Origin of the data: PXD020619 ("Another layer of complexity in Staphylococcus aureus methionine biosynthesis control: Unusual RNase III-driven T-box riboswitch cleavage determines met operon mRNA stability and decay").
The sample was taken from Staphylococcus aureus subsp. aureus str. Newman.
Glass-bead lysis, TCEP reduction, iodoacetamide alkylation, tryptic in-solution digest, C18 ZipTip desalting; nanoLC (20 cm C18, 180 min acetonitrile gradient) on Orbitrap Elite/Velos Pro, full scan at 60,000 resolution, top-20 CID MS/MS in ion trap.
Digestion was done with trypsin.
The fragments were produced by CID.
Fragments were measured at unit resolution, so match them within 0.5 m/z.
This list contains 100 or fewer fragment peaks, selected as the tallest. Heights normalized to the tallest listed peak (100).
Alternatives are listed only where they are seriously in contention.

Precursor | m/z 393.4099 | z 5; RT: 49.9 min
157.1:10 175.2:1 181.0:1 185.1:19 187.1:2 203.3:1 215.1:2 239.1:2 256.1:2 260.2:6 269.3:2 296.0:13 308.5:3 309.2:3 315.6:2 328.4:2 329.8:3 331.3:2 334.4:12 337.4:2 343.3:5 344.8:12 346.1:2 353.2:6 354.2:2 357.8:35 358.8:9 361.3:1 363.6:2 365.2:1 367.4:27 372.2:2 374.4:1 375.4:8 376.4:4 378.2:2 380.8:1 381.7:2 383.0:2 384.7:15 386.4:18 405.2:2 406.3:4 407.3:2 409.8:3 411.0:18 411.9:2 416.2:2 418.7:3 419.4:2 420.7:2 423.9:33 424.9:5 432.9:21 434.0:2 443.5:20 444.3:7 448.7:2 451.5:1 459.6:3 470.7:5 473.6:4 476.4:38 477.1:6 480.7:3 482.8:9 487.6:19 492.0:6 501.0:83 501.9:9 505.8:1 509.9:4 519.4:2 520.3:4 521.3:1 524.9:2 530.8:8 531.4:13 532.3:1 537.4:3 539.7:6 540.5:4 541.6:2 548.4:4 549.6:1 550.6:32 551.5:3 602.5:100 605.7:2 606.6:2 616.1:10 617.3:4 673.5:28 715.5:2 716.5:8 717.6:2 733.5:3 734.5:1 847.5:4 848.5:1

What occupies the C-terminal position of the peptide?
Lysine (K)

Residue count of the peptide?
Residue count: 18.

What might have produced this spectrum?
QGTHLPVMVDVTHSTGRK (99%)

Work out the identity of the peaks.
b7++ or y10+++ = 367.4 | y11+++ = 411.0 | b4 or b8-H2O++ = 423.9 | b8++ = 432.9 | y8++ or y4-H2O = 443.5 | y13+++ = 476.4 | y9++ = 501.0 | b5 = 537.4 | y5 = 548.4 | y10++ = 550.6 | y11++ = 616.1 | b7-NH3 = 716.5 | b7-NH3 isotope = 717.6 | b7 = 733.5 | b7 isotope = 734.5 | b8-NH3 = 847.5 | b8-NH3 isotope = 848.5

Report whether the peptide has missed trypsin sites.
n = 1; after R17.

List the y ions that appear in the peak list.
y5, y9, y10, y11 and y13.

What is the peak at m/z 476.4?
m/z: 476.4 | Ion: y13+++ | Description: the last 13 residues (PVMVDVTHSTGRK), charge 3+